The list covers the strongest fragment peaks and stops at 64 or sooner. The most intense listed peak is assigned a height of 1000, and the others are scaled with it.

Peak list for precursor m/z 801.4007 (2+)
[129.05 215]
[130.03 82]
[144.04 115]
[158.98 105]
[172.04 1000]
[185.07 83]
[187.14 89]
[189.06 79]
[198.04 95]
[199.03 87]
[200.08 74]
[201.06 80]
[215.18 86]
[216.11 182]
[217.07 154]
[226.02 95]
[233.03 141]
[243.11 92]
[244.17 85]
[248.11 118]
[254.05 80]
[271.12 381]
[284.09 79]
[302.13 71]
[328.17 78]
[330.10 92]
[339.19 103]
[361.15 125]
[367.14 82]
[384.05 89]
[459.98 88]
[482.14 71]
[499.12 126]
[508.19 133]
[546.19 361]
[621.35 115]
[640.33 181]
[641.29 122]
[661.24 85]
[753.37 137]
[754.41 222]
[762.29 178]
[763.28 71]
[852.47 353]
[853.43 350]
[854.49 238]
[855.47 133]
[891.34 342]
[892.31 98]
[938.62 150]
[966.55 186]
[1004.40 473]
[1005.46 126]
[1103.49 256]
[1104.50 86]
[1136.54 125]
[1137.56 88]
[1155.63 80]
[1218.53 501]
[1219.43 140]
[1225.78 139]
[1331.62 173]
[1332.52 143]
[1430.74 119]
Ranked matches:
  (carb)-QVIDVLETDSHFR | 0.85
Formula: C69H108N20O24; Theoretical neutral mass: 1600.7845 Da; Mass error: +1.4 ppm; Bond coverage: 9 of 12; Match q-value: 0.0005; Precursor neutral mass: 1600.787 Da; Residues the ladder does not order: S10-R13
Fragment annotation: 144.04 is a1; 172.04 is b1; 243.11 is a2; 254.05 is b2-NH3; 271.12 is b2; 367.14 is b3-NH3; 384.05 is b3; 482.14 is b4-NH3; 499.12 is b4; 546.19 is y4; 661.24 is y5; 762.29 is y6; 763.28 is y6 isotope; 891.34 is y7; 892.31 is y7 isotope; 1004.40 is y8; 1005.46 is y8 isotope; 1103.49 is y9; 1104.50 is y9 isotope; 1218.53 is y10; 1219.43 is y10 isotope; 1331.62 is y11; 1332.52 is y11 isotope; 1430.74 is y12

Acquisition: Protease used: trypsin. Method used for fragmentation: HCD. MS2 resolution: low (0.5 m/z tolerance).